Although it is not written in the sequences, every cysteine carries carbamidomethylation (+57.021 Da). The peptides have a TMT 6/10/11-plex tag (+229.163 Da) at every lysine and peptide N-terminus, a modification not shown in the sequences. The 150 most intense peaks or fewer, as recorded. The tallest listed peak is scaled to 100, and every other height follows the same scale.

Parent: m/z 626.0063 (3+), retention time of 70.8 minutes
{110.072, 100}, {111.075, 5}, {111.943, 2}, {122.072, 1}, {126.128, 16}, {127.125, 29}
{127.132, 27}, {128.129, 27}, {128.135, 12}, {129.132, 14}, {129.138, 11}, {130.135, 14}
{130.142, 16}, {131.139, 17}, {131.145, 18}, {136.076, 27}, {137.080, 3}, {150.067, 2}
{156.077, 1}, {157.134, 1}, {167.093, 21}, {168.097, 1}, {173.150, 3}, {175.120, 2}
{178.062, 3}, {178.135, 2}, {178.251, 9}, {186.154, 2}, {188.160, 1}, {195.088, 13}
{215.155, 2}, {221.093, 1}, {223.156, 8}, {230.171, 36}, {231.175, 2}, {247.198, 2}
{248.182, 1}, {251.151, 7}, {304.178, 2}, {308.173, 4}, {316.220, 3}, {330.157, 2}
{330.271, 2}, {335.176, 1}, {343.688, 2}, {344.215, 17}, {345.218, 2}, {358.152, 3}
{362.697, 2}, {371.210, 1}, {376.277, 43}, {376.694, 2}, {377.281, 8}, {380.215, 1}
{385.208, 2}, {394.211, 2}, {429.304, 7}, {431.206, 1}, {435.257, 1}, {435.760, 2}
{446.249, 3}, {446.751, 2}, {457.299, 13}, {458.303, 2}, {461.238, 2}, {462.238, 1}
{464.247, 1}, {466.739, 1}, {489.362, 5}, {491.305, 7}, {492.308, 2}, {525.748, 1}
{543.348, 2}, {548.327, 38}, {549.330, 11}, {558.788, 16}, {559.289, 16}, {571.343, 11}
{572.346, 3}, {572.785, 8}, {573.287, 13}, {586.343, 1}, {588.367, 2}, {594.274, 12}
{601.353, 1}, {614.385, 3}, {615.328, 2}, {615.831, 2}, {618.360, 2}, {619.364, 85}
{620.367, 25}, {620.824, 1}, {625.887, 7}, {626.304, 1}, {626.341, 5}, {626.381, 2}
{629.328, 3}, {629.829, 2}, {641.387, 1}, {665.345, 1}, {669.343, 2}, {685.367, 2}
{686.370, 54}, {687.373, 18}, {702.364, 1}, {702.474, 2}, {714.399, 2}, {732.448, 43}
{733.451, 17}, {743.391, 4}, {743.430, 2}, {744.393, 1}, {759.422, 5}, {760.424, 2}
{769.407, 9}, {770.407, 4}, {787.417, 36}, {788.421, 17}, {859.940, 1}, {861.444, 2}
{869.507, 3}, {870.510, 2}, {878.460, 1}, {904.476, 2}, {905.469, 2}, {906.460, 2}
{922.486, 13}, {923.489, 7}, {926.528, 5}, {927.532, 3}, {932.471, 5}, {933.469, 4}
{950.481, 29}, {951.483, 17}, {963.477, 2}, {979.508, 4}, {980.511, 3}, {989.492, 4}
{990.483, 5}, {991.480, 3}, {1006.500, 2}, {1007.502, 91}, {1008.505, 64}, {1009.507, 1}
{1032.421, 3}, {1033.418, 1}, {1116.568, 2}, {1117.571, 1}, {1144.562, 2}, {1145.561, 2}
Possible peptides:
1. NINDTYGHLAGDK	confident, 99%
PTMs: only the fixed ones | Chemical formula: C76[13C]8H132N20[15N]2O26 | Theoretical neutral mass: 1874.9892 Da | Precursor error: +4.2 ppm | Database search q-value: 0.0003 | Precursor neutral mass: 1874.997 Da | Order taken from the database: none
Labelled peaks: imm. H at 110.072, imm. H iso1 at 111.075, tag reporter at 126.128, tag reporter at 127.125, tag reporter at 127.132, tag reporter at 128.129, tag reporter at 128.135, tag reporter at 129.132, tag reporter at 129.138, tag reporter at 130.135, tag reporter at 130.142, tag reporter at 131.139, tag reporter at 131.145, imm. Y at 136.076, imm. Y iso1 at 137.080, internal-GH-CO at 167.093, internal-GH-CO iso1 at 168.097, internal-GH at 195.088, internal-YG at 221.093, internal-HL-CO at 223.156, intact tag at 230.171, intact tag iso1 at 231.175, internal-HL at 251.151, internal-GHL at 308.173, a1 at 316.220, b1 at 344.215, b1 iso1 at 345.218, internal-YGH at 358.152, y1 at 376.277, y1 iso1 at 377.281, a2 at 429.304, y6^2+ at 435.257, b2 at 457.299, b2 iso1 at 458.303, y2 at 491.305, y2 iso1 at 492.308, a3 at 543.348, y3 at 548.327, y3 iso1 at 549.330, b3 at 571.343, b3 iso1 at 572.346, b8^2+ at 572.785, y4-H2O at 601.353, y4 at 619.364, y4 iso1 at 620.367, b9^2+ at 629.328, b9^2+ iso1 at 629.829, b4-NH3 at 669.343, b4 at 686.370, b4 iso1 at 687.373, y5 at 732.448, y5 iso1 at 733.451, a5 at 759.422, a5 iso1 at 760.424, b5-H2O at 769.407, b5-H2O iso1 at 770.407, b5 at 787.417, b5 iso1 at 788.421, y6 at 869.507, y6 iso1 at 870.510, a6 at 922.486, a6 iso1 at 923.489, y7 at 926.528, y7 iso1 at 927.532, b6-H2O at 932.471, b6-H2O iso1 at 933.469, b6 at 950.481, b6 iso1 at 951.483, a7 at 979.508, a7 iso1 at 980.511, b7-H2O at 989.492, b7-NH3 at 990.483, b7-NH3 iso1 at 991.480, b7 at 1007.502, b7 iso1 at 1008.505, b7 iso2 at 1009.507, a8 at 1116.568, a8 iso1 at 1117.571, b8 at 1144.562, b8 iso1 at 1145.561

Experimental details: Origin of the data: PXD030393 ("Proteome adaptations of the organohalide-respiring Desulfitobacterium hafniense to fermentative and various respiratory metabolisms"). Derived from Desulfitobacterium hafniense DCB-2. Sample conditions: strain: DCB-2; material: cells; extract: OFF-Gel peptide fraction; fraction: 05. Enzyme used for proteolysis: trypsin. Recorded with HCD fragmentation (instrument: Orbitrap Fusion Lumos).